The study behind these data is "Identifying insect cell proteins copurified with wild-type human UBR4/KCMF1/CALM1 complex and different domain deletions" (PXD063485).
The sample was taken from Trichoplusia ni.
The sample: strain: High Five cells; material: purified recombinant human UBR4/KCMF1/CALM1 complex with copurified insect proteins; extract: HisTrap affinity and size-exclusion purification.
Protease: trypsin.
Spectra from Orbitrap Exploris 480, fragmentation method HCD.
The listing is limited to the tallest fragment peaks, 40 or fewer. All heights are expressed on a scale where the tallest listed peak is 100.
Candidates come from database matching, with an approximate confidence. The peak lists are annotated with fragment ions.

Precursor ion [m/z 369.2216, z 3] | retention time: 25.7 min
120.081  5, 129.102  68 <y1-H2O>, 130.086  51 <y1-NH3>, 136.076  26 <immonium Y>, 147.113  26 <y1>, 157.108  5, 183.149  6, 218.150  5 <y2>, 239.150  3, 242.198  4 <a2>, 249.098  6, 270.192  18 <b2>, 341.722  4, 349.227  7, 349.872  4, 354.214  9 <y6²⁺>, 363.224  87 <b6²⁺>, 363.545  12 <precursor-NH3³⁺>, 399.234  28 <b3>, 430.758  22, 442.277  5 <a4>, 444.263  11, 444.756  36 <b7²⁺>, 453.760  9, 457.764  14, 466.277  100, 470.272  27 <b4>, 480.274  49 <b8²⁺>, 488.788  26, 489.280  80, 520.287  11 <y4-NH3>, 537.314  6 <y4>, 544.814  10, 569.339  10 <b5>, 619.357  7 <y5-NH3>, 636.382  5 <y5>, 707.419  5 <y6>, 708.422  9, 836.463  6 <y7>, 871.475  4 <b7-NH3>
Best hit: RLEAVRYAK 99%
Modified residues: none
Monoisotopic mass: 1104.6404 Da
Error: +2.3 ppm
Explained intensity: 61%
Cleavages seen: 7 of 8
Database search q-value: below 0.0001
Residues whose order the peaks leave open: R1-L2